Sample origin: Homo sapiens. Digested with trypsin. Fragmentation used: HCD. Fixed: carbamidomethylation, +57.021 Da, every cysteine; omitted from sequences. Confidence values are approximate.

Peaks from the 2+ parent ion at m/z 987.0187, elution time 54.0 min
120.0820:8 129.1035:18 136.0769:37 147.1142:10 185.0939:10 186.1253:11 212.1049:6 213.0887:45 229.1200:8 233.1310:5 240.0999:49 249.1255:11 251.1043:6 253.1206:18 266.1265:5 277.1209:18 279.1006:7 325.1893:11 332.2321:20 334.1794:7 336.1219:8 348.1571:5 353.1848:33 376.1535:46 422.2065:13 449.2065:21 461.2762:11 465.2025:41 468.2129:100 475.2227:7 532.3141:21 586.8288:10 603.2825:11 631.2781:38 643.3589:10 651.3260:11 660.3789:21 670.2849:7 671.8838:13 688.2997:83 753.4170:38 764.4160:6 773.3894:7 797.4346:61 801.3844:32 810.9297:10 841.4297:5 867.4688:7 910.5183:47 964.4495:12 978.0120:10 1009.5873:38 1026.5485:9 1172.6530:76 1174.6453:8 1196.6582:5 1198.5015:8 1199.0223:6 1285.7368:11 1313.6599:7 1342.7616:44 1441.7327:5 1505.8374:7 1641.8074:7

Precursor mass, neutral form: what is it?
Evaluating 2 × (m/z − 1.00728) gives 1972.023 Da.

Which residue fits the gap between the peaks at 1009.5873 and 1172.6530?
Subtraction gives 163.0657, which matches the residue mass of tyrosine (Y) (163.0633).

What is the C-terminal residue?
Lysine, written K.

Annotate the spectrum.
147.1142: y1+ | 332.2321: y3+ | 461.2762: y4+ | 532.3141: y5+ | 660.3789: y6+ | 797.4346: y7+ | 910.5183: y8+ | 1009.5873: y9+ | 1172.6530: y10+ | 586.8288: y10++ | 1285.7368: y11+ | 1342.7616: y12+ | 671.8838: y12++ | 1505.8374: y13+ | 753.4170: y13++ | 810.9297: y14++ | 867.4688: y15++ | 240.0999: b2+ | 353.1848: b3+ | 468.2129: b4+ | 631.2781: b5+ | 688.2997: b6+ | 801.3844: b7+ | 964.4495: b8+ | 1313.6599: b11+ | 1441.7327: b12+ | 1641.8074: b14+ | 129.1035: y1-H2O+ | 670.2849: b6-H2O+ | 212.1049: a2+ | 325.1893: a3+ | 603.2825: a5+ | 773.3894: a7+ | 978.0120: precursor-H2O++ | 186.1253: internal GK | 229.1200: internal LD | 251.1043: internal DY-CO | 266.1265: internal HQ | 279.1006: internal DY | 334.1794: internal YGI | 336.1219: internal DYG | 449.2065: internal LDYG | 136.0769: Y immonium

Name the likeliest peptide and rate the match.
(-17.03)-QQLDYGIYVIHQAEGKK
Conf.: 99%

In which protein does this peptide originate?
Beta-1,4-galactosyltransferase 4 (B4GALT4, O60513), residues 151 to 167.

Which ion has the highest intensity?
m/z: 468.2129 | Ion: b4+ | Description: the first 4 residues (QQLD), charge 1+